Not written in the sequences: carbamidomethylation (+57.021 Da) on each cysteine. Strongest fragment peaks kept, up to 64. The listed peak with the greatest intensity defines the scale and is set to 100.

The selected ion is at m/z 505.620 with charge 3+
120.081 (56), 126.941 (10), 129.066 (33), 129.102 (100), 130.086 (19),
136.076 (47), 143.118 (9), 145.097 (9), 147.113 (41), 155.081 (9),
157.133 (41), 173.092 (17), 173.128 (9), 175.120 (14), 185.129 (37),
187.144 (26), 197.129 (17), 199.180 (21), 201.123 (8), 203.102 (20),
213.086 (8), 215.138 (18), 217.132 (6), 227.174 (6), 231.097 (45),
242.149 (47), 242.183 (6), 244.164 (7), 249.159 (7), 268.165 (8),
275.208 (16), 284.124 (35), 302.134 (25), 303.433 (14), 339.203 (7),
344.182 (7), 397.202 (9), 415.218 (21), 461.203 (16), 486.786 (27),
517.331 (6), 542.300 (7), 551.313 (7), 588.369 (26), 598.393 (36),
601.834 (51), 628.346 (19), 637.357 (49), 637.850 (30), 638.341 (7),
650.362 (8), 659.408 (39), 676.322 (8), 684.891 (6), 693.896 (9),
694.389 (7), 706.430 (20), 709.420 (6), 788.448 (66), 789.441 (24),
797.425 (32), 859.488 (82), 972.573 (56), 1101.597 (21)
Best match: GALATELAEAAELKK (very high, 99%)
Formula: C66H115N17O23 | Calculated monoisotopic mass: 1513.8352 Da | Explained intensity: 67% | Cleavages seen: 12 of 14 | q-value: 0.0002 | Neutral mass: 1513.838 Da | Residues the ladder does not order: G1-A2, E12-L13
Fragment assignments: 147.113 is y1, 275.208 is y2, 517.331 is y4, 588.369 is y5, 659.408 is y6, 788.448 is y7, 859.488 is y8, 972.573 is y9, 486.786 is y9^2+, 1101.597 is y10, 551.313 is y10^2+, 601.834 is y11^2+, 637.357 is y12^2+, 693.896 is y13^2+, 129.066 is b2, 242.149 is b3, 129.102 is y1-18, 130.086 is y1-17, 542.300 is y10-18^2+, 628.346 is y12-18^2+, 684.891 is y13-18^2+, 638.341 is b7-18, 145.097 is int. AT-28, 155.081 is int. AT-18, 157.133 is int. AL-28, 173.092 is int. AT, 185.129 is int. AL, 203.102 is int. TE-28, 213.086 is int. TE-18, 231.097 is int. TE, 284.124 is int. ATE-18, 302.134 is int. ATE, 344.182 is int. TEL, 415.218 is int. LATE

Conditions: Proteins were subjected to digestion with trypsin. MS2 fragmentation method: HCD.